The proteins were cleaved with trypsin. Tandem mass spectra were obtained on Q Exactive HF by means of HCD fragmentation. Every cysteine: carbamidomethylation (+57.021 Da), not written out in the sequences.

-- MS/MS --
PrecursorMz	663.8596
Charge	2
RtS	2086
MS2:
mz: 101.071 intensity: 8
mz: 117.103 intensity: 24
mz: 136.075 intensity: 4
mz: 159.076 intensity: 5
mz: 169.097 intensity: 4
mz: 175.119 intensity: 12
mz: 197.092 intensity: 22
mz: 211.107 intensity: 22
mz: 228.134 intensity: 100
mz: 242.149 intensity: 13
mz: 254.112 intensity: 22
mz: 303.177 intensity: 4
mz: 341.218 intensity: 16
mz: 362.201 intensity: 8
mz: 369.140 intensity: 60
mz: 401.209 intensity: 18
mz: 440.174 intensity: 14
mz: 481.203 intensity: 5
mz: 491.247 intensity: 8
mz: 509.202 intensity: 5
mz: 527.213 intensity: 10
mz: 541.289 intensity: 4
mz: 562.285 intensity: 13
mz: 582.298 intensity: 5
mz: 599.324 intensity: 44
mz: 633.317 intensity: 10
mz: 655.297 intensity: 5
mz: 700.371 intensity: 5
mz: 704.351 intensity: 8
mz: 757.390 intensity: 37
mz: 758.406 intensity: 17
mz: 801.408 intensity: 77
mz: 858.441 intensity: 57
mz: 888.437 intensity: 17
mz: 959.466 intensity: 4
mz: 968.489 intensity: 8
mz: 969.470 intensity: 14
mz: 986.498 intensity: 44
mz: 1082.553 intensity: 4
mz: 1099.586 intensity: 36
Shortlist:
1) VQIQTGTPAQQR: 99%
PTMs: none | Elemental formula: C55H95N19O19 | Monoisotopic mass: 1325.7052 Da | Mass error: -0.4 ppm | Explained intensity: 56% | Bonds covered: 8 of 11 | Neutral mass: 1325.705 Da | Order taken from the database: V1-Q2, P8-Q10
Marked peaks:
  101.071 imm. Q
  159.076 int. TG
  169.097 int. PA
  175.119 y1
  211.107 b2-NH3
  228.134 b2
  242.149 int. QI
  303.177 y2
  341.218 b3
  541.289 y10-H2O++
  582.298 y5-NH3
  599.324 y5
  700.371 y6
  757.390 y7
  858.441 y8
  968.489 y9-H2O
  969.470 y9-NH3
  986.498 y9
  1082.553 y10-NH3
  1099.586 y10